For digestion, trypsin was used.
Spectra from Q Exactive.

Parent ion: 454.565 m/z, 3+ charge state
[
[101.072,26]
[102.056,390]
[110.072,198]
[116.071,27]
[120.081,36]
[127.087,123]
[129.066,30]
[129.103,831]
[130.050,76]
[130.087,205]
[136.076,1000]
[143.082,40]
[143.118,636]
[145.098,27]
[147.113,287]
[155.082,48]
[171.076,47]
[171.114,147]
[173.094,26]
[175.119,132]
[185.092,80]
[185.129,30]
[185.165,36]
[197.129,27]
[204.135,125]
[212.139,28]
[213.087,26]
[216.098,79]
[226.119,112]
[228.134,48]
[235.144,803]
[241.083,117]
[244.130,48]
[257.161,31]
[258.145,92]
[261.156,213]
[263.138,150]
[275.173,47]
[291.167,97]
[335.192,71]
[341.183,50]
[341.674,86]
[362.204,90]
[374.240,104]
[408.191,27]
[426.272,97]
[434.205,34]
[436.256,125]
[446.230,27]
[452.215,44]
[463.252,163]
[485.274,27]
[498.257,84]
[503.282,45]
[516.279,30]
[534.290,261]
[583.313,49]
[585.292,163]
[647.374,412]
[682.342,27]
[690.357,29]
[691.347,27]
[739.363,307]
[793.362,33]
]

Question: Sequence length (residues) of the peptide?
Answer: The peptide has 15 residues.

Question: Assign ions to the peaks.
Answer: 129.103 is y1-18, 147.113 is y1, 534.290 is y6, 130.087 is y1-17, 463.252 is y5, 204.135 is y2, 291.167 is y3, 362.204 is y4, 498.257 is y11(2+), 155.082 is b2-18, 516.279 is y6-18, 145.098 is a2, 446.230 is y5-17, 173.094 is b2

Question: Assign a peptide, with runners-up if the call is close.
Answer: TAPPASTTTATASGK 0.90

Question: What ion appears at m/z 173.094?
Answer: Peak at m/z 173.094, assigned b2: the first 2 residues (TA), charge 1+.